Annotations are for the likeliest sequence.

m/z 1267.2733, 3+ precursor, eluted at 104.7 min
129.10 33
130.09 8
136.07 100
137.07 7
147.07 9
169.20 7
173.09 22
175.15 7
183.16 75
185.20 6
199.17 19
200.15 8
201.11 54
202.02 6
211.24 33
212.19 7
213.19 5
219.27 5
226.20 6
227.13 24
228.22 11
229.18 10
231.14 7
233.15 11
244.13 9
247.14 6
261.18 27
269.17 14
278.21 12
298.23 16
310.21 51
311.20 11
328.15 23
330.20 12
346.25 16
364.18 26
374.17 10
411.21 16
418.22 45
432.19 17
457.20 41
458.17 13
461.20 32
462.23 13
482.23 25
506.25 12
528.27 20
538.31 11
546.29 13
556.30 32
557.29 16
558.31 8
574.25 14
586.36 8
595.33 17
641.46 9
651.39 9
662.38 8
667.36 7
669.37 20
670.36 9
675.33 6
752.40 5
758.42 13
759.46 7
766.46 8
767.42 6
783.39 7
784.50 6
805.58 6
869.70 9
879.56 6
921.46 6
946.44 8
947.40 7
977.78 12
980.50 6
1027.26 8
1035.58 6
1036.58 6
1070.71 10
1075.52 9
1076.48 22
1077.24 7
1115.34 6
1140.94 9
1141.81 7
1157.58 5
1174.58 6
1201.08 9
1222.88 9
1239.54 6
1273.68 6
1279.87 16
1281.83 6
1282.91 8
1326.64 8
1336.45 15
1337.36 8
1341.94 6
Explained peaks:
147.07  y1
310.21  y2
482.23  y4
595.33  y5
298.23  y5^2
758.42  y6
921.46  y7
1035.58  y8
1239.54  y10
1326.64  y11
805.58  y13^2
869.70  y14^2
977.78  y16^2
1027.26  y17^2
1222.88  y20^2
1279.87  y21^2
1336.45  y22^2
201.11  b2
364.18  b3
461.20  b4
574.25  b5
129.10  y1-H2O
346.25  b3-H2O
556.30  b5-H2O
173.09  a2
546.29  a5
1076.48  y18^2 or y27^3
136.07  immonium Y
462.23  b4+i
759.46  y6+i
Interpretation: AEYPLPETEVINYEVVTDKPWSGFNYYLGDYK (very strong)
Formula: C179H251N37O55 | Theoretical neutral mass: 3798.7981 Da | Error: -0.0 ppm | Precursor neutral mass: 3798.798 Da | Order taken from the database: A1-E2, P6-V10, Y13-V15, T17-D18, P20-W21, G23-F24, G29-D30

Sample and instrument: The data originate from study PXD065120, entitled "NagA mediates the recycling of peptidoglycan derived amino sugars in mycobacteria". Sample from Mycolicibacterium smegmatis. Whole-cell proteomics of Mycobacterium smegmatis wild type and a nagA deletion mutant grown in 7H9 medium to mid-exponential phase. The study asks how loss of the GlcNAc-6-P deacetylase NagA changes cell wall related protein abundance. Conditions of this sample: material: whole cells; medium: Middlebrook 7H9; time: mid-exponential phase (OD600 0.8); genotype: wild type. Digestion protease: trypsin. Instrument = Orbitrap Fusion. Fragments were measured at unit resolution, so match them within 0.5 m/z.